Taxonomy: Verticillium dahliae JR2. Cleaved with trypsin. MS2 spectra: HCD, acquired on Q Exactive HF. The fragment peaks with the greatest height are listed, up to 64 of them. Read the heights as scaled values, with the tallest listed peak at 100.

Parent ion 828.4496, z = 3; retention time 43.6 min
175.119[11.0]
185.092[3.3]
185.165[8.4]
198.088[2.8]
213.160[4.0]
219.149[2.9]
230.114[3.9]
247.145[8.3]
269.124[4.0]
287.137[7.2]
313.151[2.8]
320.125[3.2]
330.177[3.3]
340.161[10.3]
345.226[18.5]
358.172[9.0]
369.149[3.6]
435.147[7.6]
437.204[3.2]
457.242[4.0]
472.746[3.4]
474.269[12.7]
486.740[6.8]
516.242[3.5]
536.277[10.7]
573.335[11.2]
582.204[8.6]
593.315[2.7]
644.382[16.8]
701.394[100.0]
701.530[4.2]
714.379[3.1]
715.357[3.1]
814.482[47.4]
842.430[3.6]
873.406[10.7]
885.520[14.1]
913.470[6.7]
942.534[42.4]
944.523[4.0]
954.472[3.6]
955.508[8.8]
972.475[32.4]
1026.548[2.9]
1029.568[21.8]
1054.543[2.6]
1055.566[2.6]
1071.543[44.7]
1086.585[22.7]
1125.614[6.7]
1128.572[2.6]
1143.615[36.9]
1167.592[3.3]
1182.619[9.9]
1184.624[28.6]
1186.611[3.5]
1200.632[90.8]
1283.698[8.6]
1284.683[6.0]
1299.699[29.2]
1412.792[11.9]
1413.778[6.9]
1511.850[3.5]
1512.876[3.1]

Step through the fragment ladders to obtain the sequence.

Precursor: m/z 828.4496; charge: 3+; neutral mass: 2482.327 Da.

y series, C-terminal residue first, counted from water plus a proton (19.018):
y1 175.119: +156.101 = R
y3 345.226: +170.107 = possibly A + V, or G + L/I (order not shown)
y4 474.269: +129.043 = E
y5 573.335: +99.066 = V
y6 644.382: +71.047 = A
y7 701.394: +57.012 = G
y8 814.482: +113.088 = L/I
y9 885.520: +71.038 = A
y10 942.534: +57.014 = G
y11 1029.568: +87.034 = S
y12 1086.585: +57.017 = G
y13 1143.615: +57.030 = G
y14 1200.632: +57.017 = G
y15 1299.699: +99.067 = V
y16 1412.792: +113.093 = L/I
y17 1511.850: +99.058 = V
Delta mass, final y ion to intact peptide (MH+): 971.48 = an unread stretch

The b ladder begins at 1.007 (a proton) and is read from the N-terminus:
b? 230.114: +229.107 = possibly Q + T (order not shown)
b? 287.137: +57.023 = G
b? 358.172: +71.035 = A
b? 516.242: +158.070 = possibly A + S, or G + T (order not shown)
b? 873.406: +357.164 = an unread stretch
b? 972.475: +99.069 = V
b? 1071.543: +99.068 = V
b? 1184.624: +113.081 = L/I
b? 1283.698: +99.074 = V

So far the sequence reads <229.107>GA<158.070><357.164>VVLVGGGSGALGAVE<170.107>R, with masses in place of the unread parts. Each L may be isoleucine.

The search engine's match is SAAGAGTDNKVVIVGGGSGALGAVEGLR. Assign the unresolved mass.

The gap of 229.107 is SAA, calculated 229.106.
The gap of 158.070 is GT, calculated 158.069.
The gap of 357.164 is DNK, calculated 357.165.
The gap of 170.107 is GL, calculated 170.106.
Peptide mass: 2482.314 Da (calculated).

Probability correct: 99%
Fragment assignments: 175.119 y1, 345.226 y3, 474.269 y4, 573.335 y5, 644.382 y6, 701.394 y7, 814.482 y8, 885.520 y9, 942.534 y10, 1029.568 y11, 1086.585 y12, 1143.615 y13, 1200.632 y14, 1299.699 y15, 1412.792 y16, 1511.850 y17, 230.114 b3, 287.137 b4, 358.172 b5, 516.242 b7, 873.406 b10, 437.204 b10^2+, 972.475 b11, 486.740 b11^2+, 1071.543 b12, 536.277 b12^2+, 1184.624 b13, 1283.698 b14, 457.242 y4-NH3, 1125.614 y13-H2O, 1182.619 y14-H2O, 1026.548 y22-NH3^2+, 269.124 b4-H2O, 340.161 b5-H2O, 954.472 b11-H2O, 1167.592 b13-NH3, 330.177 a5, 185.165 VI-CO internal, 213.160 VI internal